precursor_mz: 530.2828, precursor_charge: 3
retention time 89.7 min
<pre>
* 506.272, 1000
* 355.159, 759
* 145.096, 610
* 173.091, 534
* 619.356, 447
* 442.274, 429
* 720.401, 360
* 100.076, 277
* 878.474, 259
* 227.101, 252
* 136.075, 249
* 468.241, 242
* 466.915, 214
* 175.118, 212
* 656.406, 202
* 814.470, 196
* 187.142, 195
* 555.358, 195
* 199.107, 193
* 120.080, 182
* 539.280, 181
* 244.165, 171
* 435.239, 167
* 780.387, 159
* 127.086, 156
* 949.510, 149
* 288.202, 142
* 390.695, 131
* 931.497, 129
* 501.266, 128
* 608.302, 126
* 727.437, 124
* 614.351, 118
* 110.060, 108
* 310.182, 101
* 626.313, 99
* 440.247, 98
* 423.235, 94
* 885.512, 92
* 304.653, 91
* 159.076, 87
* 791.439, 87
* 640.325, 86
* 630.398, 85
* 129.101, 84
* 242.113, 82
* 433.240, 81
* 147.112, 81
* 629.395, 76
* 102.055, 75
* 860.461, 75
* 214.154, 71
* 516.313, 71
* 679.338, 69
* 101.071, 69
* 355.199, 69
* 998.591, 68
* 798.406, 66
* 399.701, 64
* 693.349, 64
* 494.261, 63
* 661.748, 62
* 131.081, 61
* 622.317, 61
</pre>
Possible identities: {"ATPEQIASATLAM[+15.9949]LR": "firm"}
Modifications: oxidation on M13
Precursor mass error: -1.6 ppm
Neutral mass: 1587.827 Da
Fragment ions: 101.071 imm Q | 102.055 imm E | 131.081 int. AS-CO | 145.096 a2 | 159.076 int. AS | 173.091 b2 | 175.118 y1 | 199.107 int. TP | 227.101 int. PE | 288.202 y2 | 310.182 y5²⁺ | 355.159 int. PEQ | 435.239 y3 | 442.274 y4-CH4SO | 468.241 int. PEQI | 506.272 y4 | 539.280 int. PEQIA | 555.358 y5-CH4SO | 619.356 y5 | 622.317 b6-H2O | 626.313 int. PEQIAS | 640.325 b6 | 656.406 y6-CH4SO | 693.349 b7-H2O | 720.401 y6 | 727.437 y7-CH4SO | 780.387 b8-H2O | 791.439 y7 | 814.470 y8-CH4SO | 860.461 y8-H2O | 878.474 y8 | 885.512 y9-CH4SO | 931.497 y9-H2O | 949.510 y9 | 998.591 y10-CH4SO

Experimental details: The biological source of the sample is Marchantia polymorpha. Recorded for this sample: run type: fraction series; material: thallus with rhizoids; pooled conditions: Tak-1, Tak-2, Mpfer-1, Mpmri-1; extract: strong cation exchange fractionation; fraction: SCX fraction 7. Digested with trypsin. The mass spectrometer used was Q Exactive Plus, with HCD as the fragmentation method.